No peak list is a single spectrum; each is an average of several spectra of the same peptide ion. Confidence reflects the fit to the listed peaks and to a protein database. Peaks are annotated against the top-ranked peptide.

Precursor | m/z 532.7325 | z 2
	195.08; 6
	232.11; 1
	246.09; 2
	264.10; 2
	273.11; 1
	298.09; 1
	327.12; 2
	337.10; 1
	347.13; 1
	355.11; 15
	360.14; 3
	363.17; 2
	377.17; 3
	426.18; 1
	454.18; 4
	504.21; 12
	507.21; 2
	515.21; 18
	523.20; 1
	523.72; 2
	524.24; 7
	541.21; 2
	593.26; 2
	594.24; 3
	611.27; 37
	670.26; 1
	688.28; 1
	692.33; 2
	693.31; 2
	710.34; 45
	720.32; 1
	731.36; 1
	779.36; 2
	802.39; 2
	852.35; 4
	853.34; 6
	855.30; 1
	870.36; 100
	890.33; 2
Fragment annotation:
- y3 +SDR, 377.17
- y4 +F, 524.24
- y5 +S, 611.27
- y6 +V, 710.34
- y7 +C(cam), 870.36
- y8²⁺ +H, 504.21
- b2 +GH, 195.08
- b3 +C(cam), 355.11
- b4 +V, 454.18
- b5 +S, 541.21
- b6 +F, 688.28
- b8 +SD, 890.33
- y2-NH3, 273.11
- y3-NH3, 360.14
- y4-NH3, 507.21
- y5-H2O, 593.26
- y5-NH3, 594.24
- y6-H2O, 692.33
- y6-NH3, 693.31
- y7-H2O, 852.35
- y7-NH3, 853.34
- b3-H2O, 337.10
- b5-H2O, 523.20
- b6-H2O, 670.26
- a3, 327.12
- a4, 426.18
- precursor-H2O²⁺, 523.72
- int(HC(cam)), 298.09
- int(C(cam)VS), 347.13
Rank 1: GHC(cam)VSFSDR - confident
Modified residues: carbamidomethylation on C3; Calculated mass: 1063.4505 Da

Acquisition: The specimen is from Zea mays. These are CID spectra.